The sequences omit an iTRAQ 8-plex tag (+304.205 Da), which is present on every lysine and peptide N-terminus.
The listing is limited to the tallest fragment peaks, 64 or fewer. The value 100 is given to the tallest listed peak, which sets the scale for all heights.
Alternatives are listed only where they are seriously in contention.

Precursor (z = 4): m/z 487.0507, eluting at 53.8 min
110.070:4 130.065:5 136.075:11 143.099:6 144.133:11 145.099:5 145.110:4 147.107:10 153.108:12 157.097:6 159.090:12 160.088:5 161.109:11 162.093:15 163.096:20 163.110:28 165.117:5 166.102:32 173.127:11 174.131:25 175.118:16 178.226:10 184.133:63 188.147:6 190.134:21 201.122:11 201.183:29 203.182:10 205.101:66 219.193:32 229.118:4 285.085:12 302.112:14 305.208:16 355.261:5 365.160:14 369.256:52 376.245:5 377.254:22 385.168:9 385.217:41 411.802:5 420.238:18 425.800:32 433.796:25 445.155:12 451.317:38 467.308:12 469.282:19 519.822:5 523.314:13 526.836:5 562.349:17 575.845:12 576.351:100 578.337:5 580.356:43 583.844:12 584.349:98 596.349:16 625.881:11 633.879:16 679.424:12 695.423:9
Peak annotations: 584.35 = b4^2, 369.26 = b1^2, 580.36 = y2, 451.32 = y1, 425.80 = b2^2, 562.35 = y2-H2O, 633.88 = b5^2, 305.21 = intact tag, 159.09 = immonium W, 679.42 = y3, 526.84 = b3^2
Sequence: KIW[Oxidation]DVVEK
Probability: 70%

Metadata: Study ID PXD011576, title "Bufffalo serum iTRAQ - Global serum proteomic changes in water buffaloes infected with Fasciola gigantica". The sample was taken from Bos taurus. The sample: material: serum; extract: abundant protein depletion (ProteoMiner), tryptic peptides. Proteins were proteolysed with trypsin. For these measurements the instrument was LTQ Orbitrap and fragmentation was done by HCD.